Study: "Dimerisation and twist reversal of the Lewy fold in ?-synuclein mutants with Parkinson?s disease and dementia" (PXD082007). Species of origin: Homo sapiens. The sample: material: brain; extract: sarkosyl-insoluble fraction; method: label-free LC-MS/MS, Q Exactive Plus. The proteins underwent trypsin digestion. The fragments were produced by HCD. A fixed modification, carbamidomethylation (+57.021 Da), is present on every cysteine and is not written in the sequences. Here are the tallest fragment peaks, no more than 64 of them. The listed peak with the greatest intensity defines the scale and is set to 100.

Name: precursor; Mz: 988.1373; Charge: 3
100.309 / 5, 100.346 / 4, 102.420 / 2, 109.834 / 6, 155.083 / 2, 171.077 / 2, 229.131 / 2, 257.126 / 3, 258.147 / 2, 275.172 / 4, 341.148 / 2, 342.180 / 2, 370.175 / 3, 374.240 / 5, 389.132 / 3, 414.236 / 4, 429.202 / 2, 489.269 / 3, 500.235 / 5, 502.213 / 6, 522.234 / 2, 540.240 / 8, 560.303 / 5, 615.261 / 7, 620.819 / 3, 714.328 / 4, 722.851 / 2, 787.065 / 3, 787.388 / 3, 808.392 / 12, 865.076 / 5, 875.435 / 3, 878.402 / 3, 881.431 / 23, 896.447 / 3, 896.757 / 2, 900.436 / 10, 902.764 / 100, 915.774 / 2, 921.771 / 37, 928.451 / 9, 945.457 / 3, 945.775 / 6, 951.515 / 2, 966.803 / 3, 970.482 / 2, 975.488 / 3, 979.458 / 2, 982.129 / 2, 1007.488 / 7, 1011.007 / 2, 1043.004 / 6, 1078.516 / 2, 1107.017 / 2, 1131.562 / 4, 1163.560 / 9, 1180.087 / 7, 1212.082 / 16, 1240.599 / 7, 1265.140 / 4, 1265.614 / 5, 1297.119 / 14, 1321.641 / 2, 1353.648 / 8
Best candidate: GAAGP(+15.99)P(+15.99)GPP(+15.99)GAAGTP(+15.99)GLQGM(+15.99)P(+15.99)GERGGLGSP(+15.99)GPK
Match probability: 35%
Measured neutral mass: 2961.390 Da
Ions assigned:
ion	m/z
a4	229.131
b4	257.126
LGS internal	258.147
GP(+15.99)P(+15.99)G internal	341.148
a5	342.180
b5	370.175
y4	414.236
b7-H2O	522.234
b7	540.240
y13 2+	620.819
y15-NH3 2+	714.328
y15 2+	722.851
b11	878.402
y30 3+	921.771
y19 2+	928.451
y31 3+	945.457
parent-CH4SO 3+	966.803
y21-CH4SO 2+	975.488
parent-H2O 3+	982.129
y21 2+	1007.488
y22-CH4SO 2+	1011.007
y22 2+	1043.004
y23 2+	1078.516
y25-CH4SO 2+	1131.562
y25 2+	1163.560
y26-CH4SO 2+	1180.087
y26 2+	1212.082
y27 2+	1240.599
y28 2+	1297.119
y29-CH4SO 2+	1321.641
y29 2+	1353.648